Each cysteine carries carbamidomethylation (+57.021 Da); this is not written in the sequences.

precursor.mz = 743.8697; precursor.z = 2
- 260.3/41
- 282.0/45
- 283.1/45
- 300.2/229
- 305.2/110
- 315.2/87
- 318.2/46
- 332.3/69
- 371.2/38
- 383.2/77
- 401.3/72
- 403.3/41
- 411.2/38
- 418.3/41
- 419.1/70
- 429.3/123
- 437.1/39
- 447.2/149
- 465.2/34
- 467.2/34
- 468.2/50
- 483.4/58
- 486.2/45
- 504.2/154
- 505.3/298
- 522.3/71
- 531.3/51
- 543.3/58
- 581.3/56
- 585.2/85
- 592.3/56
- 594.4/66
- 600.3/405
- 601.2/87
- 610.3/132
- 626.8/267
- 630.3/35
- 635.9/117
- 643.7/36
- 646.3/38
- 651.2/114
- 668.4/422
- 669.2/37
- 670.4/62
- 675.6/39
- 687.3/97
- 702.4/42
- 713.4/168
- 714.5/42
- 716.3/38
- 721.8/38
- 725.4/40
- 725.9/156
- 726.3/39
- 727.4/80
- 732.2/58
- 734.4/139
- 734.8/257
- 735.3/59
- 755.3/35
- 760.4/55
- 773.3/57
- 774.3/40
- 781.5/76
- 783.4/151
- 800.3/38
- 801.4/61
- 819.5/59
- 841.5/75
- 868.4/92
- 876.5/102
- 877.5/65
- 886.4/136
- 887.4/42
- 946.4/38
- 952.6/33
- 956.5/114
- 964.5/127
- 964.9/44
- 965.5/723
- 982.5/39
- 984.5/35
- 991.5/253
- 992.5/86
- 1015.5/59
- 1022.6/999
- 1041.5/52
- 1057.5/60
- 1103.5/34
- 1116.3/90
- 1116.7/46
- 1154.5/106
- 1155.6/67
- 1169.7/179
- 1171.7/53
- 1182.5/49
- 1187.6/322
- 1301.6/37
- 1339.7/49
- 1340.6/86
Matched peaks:
m/z 305.2: y3
m/z 418.3: y4
m/z 505.3: y5
m/z 668.4: y6
m/z 781.5: y7
m/z 868.4: y8
m/z 965.5: y9
m/z 483.4: y9²⁺
m/z 1022.6: y10
m/z 1169.7: y11
m/z 635.9: y12²⁺
m/z 318.2: b3
m/z 465.2: b4
m/z 522.3: b5
m/z 819.5: b8
m/z 982.5: b9
m/z 1182.5: b11
m/z 1340.6: b13
m/z 401.3: y4-NH3
m/z 626.8: y12-H2O²⁺
m/z 1339.7: y13-H2O
m/z 300.2: b3-H2O
m/z 447.2: b4-H2O
m/z 504.2: b5-H2O
m/z 801.4: b8-H2O
m/z 964.5: b9-H2O
m/z 1041.5: a10
m/z 734.8: parent-H2O²⁺
Top hit: ESTFGPSLYSLSAK [0.99]
Mods: none | Elemental formula: C67H103N15O23 | Theoretical neutral mass: 1485.7351 Da | Precursor error: -6.9 ppm | Intensity explained: 47% | Cleavages seen: 11 of 13 | Source protein: Glutathione peroxidase (AB1Y20_011710, A0AB34IIY4) | Position in protein: 15-28 | Order not fixed by the main ion series: E1-S2, S12-A13

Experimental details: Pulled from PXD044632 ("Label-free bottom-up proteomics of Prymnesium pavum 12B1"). The sample analysed here came from Prymnesium parvum. The sample: strain: 12B1; material: lyophilized cell pellet; extract: tryptic peptides (urea/SDS lysate). Digested with trypsin. The measurements used Orbitrap Fusion as the mass spectrometer and CID for fragmentation. Expect fragment mass errors of up to 0.5 m/z.